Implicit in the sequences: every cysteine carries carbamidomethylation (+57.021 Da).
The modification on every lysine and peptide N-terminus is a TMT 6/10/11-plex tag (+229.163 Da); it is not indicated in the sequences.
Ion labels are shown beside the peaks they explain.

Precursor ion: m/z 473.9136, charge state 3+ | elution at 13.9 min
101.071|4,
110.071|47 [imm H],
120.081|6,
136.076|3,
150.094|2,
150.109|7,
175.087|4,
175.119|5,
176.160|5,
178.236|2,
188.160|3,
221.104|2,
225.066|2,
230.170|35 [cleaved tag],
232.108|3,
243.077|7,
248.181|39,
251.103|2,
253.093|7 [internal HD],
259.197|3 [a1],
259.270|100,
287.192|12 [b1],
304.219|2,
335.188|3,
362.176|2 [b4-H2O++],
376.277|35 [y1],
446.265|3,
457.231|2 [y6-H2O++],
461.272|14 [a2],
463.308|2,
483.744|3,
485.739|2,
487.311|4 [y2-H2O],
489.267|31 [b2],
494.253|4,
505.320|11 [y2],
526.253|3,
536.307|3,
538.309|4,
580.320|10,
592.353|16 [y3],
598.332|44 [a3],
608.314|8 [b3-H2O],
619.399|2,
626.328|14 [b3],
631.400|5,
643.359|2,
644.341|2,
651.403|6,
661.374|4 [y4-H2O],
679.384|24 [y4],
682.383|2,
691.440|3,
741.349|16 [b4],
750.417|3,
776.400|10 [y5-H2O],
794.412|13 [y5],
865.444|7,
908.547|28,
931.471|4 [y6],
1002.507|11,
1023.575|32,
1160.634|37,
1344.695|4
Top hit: GW[Oxidation]HDSSEK
Reliability: 90%
Mods: oxidation on W2
Formula: C56[13C]8H96N14[15N]2O20
Mass error: -0.4 ppm
Matched intensity: 48%
Backbone bonds with an ion: 7 of 7
Protein match: Alkyl hydroperoxide reductase C (ahpC, P80239)
Location: 81-88
Protein's organism: Bacillus subtilis
Neutral mass: 1418.719 Da
Residues the ladder does not order: none

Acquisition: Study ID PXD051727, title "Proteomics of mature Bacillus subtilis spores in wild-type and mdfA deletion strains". The biological source of the sample is Bacillus subtilis PY79. Experimental condition: strain: PY79; material: mature spores; extract: high pH reversed-phase peptide fraction; fraction: 3. Proteins were proteolysed with trypsin. Tandem mass spectra were obtained on Orbitrap Fusion.